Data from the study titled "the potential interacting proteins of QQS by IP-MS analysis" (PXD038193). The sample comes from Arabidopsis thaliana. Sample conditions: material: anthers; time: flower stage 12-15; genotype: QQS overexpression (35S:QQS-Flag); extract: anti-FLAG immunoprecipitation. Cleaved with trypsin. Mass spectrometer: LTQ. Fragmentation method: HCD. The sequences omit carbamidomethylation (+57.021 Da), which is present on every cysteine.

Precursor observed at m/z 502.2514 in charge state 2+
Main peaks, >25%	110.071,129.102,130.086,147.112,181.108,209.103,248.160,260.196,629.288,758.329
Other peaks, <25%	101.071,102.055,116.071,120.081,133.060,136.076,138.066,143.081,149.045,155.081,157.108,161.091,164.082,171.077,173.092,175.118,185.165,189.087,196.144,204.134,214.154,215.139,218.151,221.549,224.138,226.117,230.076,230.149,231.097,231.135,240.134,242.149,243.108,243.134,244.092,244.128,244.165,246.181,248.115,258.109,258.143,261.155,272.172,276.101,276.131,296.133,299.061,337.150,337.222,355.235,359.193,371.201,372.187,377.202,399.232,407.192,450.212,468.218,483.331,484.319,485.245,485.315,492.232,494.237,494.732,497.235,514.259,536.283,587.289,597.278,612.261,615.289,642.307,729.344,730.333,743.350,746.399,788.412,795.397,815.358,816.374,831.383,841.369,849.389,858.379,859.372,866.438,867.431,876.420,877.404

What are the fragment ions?
101.071 -> immonium Q | 110.071 -> immonium H | 120.081 -> immonium F | 129.102 -> y1-H2O | 130.086 -> y1-NH3 | 147.112 -> y1 | 181.108 -> a2 | 209.103 -> b2 | 244.128 -> y2-NH3 | 261.155 -> y2 | 296.133 -> b3 | 371.201 -> y3-H2O | 372.187 -> y3-NH3 | 407.192 -> STAF internal | 450.212 -> b5-H2O | 468.218 -> b5 | 536.283 -> y4 | 587.289 -> a6 | 597.278 -> b6-H2O | 615.289 -> b6 | 743.350 -> b7 | 795.397 -> y7 | 866.438 -> y8

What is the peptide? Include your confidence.
HASTAFQNK (near certain, 99%)
Another precursor seems to contribute: REIDDETK (2+, m/z 503.25): 248.160 -> y2 | 377.202 -> y3 | 399.232 -> b3 | 492.232 -> y4 | 514.259 -> b4 | 629.288 -> b5 | 758.329 -> b6 | 859.372 -> b7